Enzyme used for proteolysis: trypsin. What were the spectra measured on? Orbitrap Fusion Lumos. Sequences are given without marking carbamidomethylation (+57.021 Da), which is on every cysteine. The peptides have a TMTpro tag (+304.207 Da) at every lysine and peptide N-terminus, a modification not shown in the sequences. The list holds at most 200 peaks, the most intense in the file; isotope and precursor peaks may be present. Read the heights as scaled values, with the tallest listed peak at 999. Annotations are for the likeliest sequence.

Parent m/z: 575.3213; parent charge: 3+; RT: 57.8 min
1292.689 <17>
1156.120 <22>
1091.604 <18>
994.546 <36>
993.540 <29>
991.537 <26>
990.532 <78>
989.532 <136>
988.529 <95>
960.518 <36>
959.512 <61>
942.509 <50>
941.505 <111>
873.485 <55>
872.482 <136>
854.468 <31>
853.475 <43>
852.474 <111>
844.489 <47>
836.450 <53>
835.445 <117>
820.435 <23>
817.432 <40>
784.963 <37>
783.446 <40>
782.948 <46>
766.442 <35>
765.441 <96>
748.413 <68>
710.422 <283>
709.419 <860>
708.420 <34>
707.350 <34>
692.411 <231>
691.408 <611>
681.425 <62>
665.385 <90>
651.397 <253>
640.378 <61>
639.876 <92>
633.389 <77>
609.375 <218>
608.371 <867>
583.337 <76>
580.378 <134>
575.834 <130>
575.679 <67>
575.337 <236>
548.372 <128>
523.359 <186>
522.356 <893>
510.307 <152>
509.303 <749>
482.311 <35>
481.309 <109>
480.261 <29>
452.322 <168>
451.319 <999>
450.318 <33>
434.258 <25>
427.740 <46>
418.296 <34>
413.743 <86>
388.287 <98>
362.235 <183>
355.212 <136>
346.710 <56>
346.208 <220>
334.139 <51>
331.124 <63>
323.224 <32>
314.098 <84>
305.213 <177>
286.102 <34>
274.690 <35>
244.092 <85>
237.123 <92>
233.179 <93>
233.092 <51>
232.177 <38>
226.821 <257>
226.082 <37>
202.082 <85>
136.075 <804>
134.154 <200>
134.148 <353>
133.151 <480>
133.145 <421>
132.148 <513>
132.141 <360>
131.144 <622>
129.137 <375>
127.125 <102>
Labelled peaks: 127.125 [reporter ion] | 129.137 [reporter ion] | 131.144 [reporter ion] | 132.141 [reporter ion] | 132.148 [reporter ion] | 133.145 [reporter ion] | 133.151 [reporter ion] | 134.148 [reporter ion] | 134.154 [reporter ion] | 136.075 [immonium Y] | 202.082 [int SN] | 226.082 [int NE-18] | 244.092 [int NE] | 305.213 [intact tag] | 331.124 [int SNE] | 362.235 [b1] | 451.319 [y1] | 452.322 [y1+i] | 481.309 [a2] | 482.311 [a2+i] | 509.303 [b2] | 510.307 [b2+i] | 522.356 [y2] | 523.359 [y2+i] | 580.378 [a3] | 608.371 [b3] | 609.375 [b3+i] | 633.389 [y3-18] | 651.397 [y3] | 681.425 [a4] | 691.408 [b4-18] | 692.411 [b4-18+i] | 709.419 [b4] | 710.422 [b4+i] | 748.413 [y4-17] | 765.441 [y4] | 766.442 [y4+i] | 835.445 [y5-17] | 836.450 [y5-17+i] | 844.489 [a5] | 852.474 [y5] | 853.475 [y5+i] | 872.482 [b5] | 873.485 [b5+i] | 941.505 [b6-18] | 942.509 [b6-18+i] | 959.512 [b6] | 960.518 [b6+i]
Putative IDs:
  GFVTYSNEAK (prob. 0.99)
PTMs: only the fixed ones; Formula: C66[13C]14H124N14[15N]4O23; Monoisotopic mass: 1722.9438 Da; Mass error: -1.0 ppm; Bond coverage: 9 of 9; Observed mass: 1722.942 Da